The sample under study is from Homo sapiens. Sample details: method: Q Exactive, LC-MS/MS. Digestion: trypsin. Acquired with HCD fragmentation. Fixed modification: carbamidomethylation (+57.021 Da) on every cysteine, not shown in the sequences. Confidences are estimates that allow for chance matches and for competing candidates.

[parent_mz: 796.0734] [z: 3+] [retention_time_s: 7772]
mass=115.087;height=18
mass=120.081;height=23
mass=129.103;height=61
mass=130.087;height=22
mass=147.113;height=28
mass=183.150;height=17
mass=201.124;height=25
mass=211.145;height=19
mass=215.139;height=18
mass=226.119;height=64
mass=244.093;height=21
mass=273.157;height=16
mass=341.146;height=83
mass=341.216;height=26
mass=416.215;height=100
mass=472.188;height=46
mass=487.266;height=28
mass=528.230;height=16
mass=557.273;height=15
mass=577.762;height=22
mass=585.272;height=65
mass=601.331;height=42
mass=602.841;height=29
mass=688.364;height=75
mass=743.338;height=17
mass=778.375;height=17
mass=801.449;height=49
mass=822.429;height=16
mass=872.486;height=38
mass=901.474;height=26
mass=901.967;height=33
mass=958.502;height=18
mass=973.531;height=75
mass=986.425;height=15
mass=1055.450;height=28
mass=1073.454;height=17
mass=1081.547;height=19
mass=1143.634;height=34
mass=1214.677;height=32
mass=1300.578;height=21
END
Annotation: {"147.11": "y1 +K", "416.22": "y4 +PGD", "601.33": "y6 +GK", "688.36": "y7 +S", "801.45": "y8 +I", "872.49": "y9 +A", "973.53": "y10 +T", "487.27": "y10^2", "1143.63": "y12 +GI", "1214.68": "y13 +A", "822.43": "y18^2", "901.47": "y20^2 +SA", "226.12": "b2 +PQ", "341.15": "b3 +D", "472.19": "b4 +M", "585.27": "b5 +I", "743.34": "b7 +SA", "986.43": "b10 +GGE", "1073.45": "b11 +S", "1300.58": "b14 +VAG", "129.10": "y1-H2O", "130.09": "y1-NH3", "1055.45": "b11-H2O", "557.27": "a5", "201.12": "internal-IS", "215.14": "internal-IT", "244.09": "internal-QD", "273.16": "internal-SGK", "341.22": "internal-VAGI"}
Sequences that fit:
- PQDMISAGGESVAGITAISGKPGDK, probability 99%
Modified residues: none | Error: +5.8 ppm | From protein: Calpastatin (CAST, P20810) | Position in protein: 103-127 | Species: Homo sapiens | Residues the ladder does not order: P1-Q2, S6-A7, G8-E10, G20-K21, P22-D24